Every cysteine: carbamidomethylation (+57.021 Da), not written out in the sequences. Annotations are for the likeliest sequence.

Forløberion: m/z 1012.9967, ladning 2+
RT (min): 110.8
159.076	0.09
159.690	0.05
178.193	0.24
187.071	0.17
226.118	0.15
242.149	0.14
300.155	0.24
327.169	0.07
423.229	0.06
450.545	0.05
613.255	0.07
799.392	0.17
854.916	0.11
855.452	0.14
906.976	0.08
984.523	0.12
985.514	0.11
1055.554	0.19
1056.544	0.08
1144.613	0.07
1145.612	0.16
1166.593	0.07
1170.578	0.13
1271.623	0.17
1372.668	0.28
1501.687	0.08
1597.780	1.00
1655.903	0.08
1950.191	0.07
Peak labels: a2 (159.076); b2 (187.071); internal-QP (226.118); internal-LQ (242.149); b3 (300.155); y3 (423.229); y14++ (799.392); y15-NH3++ (854.916); y8 (984.523); y9 (1055.554); y10 (1170.578); y11 (1271.623); y12 (1372.668); y14 (1597.780)
First choice: DALQPQTTDAEATIFFTR
Posterior probability: 0.99
Elemental formula: C89H137N23O31
Theoretical neutral mass: 2023.9851 Da
Share of listed intensity explained: 68%
Cleavages seen: 9 of 17
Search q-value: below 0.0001
Protein: Phosphatidylinositol 4-phosphate 3-kinase C2 domain-containing subunit alpha (PIK3C2A, O00443)
Location: 1356-1373
Observed mass: 2023.979 Da

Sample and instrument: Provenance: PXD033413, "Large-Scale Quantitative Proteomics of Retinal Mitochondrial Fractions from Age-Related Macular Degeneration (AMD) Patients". Origin (species): Homo sapiens. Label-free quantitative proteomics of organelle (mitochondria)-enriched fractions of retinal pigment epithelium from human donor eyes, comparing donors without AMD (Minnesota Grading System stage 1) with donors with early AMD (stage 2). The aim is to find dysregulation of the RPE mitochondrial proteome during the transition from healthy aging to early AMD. The sample: material: retinal pigment epithelium, organelle-enriched fraction; clinical group: early AMD (Minnesota Grading System stage 2). Enzyme: trypsin. These spectra were measured on Orbitrap Fusion Lumos.